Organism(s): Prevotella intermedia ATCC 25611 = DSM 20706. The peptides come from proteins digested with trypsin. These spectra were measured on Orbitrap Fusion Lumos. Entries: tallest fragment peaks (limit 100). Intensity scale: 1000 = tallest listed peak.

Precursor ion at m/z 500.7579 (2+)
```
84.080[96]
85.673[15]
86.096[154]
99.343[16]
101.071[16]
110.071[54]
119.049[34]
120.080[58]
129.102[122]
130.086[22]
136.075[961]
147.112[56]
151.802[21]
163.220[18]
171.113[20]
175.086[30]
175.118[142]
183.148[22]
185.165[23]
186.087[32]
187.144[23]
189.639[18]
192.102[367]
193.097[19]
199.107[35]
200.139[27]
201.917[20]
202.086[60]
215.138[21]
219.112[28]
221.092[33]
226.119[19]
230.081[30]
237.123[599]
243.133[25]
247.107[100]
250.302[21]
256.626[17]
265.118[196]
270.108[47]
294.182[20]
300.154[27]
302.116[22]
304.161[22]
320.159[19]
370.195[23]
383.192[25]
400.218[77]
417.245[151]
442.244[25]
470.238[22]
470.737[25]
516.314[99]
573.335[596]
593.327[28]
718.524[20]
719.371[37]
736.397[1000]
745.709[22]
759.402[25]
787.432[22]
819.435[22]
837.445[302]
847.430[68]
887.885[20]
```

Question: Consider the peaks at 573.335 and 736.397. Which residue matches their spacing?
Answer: The interval measures 163.062 and matches tyrosine (Y), residue mass 163.063.

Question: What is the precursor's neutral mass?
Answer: Take the m/z, subtract 1.00728, multiply what remains by 2, and you get 999.501 Da.

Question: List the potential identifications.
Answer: YTYGVLER (0.99)

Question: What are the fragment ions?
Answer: 175.12: y1 +R, 304.16: y2 +E, 417.25: y3 +L, 516.31: y4 +V, 573.34: y5 +G, 736.40: y6 +Y, 837.45: y7 +T, 265.12: b2 +YT, 400.22: y3-NH3, 719.37: y6-NH3, 819.44: y7-H2O, 247.11: b2-H2O, 237.12: a2, 193.10: int(YG-CO), 215.14: int(LE-CO), 221.09: int(YG), 243.13: int(LE), 320.16: int(YGV), 86.10: imm. L/I, 136.08: imm. Y

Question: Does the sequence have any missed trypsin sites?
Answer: There are none.

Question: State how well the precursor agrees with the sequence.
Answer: Error in ppm: -1.3 (calculated m/z 500.7585).

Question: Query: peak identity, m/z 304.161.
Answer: Peak m/z 304.161 -> y2: the last 2 residues (ER), charge 1+.